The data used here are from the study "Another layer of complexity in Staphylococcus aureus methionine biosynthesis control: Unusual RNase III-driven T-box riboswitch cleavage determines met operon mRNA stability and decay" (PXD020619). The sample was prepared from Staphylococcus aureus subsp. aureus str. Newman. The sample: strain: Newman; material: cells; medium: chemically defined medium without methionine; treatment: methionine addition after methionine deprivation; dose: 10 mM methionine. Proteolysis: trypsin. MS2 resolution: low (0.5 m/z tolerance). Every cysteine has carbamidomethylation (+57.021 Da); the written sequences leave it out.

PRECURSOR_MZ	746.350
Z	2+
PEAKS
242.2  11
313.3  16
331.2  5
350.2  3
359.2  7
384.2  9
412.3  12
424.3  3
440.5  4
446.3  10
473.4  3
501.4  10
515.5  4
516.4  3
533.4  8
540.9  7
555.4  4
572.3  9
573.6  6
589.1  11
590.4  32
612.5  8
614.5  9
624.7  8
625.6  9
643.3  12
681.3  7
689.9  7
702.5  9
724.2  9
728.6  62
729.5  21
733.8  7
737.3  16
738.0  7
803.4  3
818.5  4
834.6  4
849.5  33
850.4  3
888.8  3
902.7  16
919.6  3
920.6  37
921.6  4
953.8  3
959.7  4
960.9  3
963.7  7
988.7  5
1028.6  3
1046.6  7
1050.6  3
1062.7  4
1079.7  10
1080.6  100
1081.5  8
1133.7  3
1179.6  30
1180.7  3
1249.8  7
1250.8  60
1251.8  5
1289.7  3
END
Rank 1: LQAVCAVCGSSSSR(+10)
Confidence in the match: 0.99
Modified residues: a heavy SILAC label on R14
Chemical formula: C51[13C]6H100N16[15N]4O22S2
Calculated mass: 1490.6845 Da
Matched intensity: 60%
Backbone bonds with an ion: 10 of 13
Protein match: Thymidine kinase (tdk, P65230)
Position in protein: 141-154
Organism: Staphylococcus aureus
Stretches of unproven order: V7-C8, S12-R14
Fragment matches:
- b2, 242.2
- b3, 313.3
- y3, 359.2
- b4, 412.3
- y4, 446.3
- y5, 533.4
- y10^2, 540.9
- b5-17, 555.4
- b5 or y6-18, 572.3
- y6, 590.4
- b6, 643.3
- y13^2, 689.9
- parent-18^2, 737.3
- y8, 849.5
- y8+i, 850.4
- y9, 920.6
- y9+i, 921.6
- b10-18, 1028.6
- b10, 1046.6
- y10, 1080.6
- y10+i, 1081.5
- b11, 1133.7
- y11, 1179.6
- y11+i, 1180.7
- y12, 1250.8
- y12+i, 1251.8
- b13-18, 1289.7